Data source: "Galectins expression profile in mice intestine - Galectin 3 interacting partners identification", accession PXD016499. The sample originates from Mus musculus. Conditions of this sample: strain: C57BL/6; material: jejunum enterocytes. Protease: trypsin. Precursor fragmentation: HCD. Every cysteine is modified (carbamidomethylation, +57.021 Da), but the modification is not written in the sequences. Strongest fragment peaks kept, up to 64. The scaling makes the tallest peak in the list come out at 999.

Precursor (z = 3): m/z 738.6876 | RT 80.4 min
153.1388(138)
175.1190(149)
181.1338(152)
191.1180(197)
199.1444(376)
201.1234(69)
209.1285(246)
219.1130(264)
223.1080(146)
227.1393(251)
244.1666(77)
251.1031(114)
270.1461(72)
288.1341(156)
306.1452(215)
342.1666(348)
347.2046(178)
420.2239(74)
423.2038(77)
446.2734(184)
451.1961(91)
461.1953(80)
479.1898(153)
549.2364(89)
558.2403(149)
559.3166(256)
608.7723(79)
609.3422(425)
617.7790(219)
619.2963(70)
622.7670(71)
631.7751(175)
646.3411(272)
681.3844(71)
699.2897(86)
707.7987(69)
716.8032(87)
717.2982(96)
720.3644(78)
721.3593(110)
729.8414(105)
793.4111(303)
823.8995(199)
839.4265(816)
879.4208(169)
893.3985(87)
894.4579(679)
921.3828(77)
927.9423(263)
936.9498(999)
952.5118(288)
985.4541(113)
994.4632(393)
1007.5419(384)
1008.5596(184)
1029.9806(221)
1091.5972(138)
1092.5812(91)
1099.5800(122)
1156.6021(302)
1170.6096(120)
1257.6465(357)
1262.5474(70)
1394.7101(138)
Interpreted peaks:
y(1) +R	175.1190
y(3) +AT	347.2046
y(4) +V	446.2734
y(5) +Y	609.3422
y(7) +TE	839.4265
y(8) +L	952.5118
y(9) +F	1099.5800
y(10) +G	1156.6021
y(11) +T	1257.6465
y(12) +H	1394.7101
y(14)^2+ +HD	823.8995
y(16)^2+ +PE	936.9498
y(17)^2+ +D	994.4632
y(18)^2+ +A	1029.9806
b(2) +[+42.0106]-IA	227.1393
b(3) +D	342.1666
b(10)^2+	558.2403
b(11) +F	1262.5474
b(11)^2+	631.7751
y(6)-18	720.3644
y(6)-17	721.3593
y(15)-18^2+	879.4208
y(16)-18^2+	927.9423
y(17)-18^2+	985.4541
b(2)-18	209.1285
b(10)-18^2+	549.2364
b(11)-18^2+	622.7670
b(13)-18^2+	729.8414
a(2)	199.1444
int TGF-18	288.1341
int TGF	306.1452
int DPEH	479.1898
int PEHDHT	717.2982
Peptide candidates: {"[+42.0106]-IADPEHDHTGFLTEYVATR": "80%", "anything else": "20%"}
Neutral mass: 2213.041 Da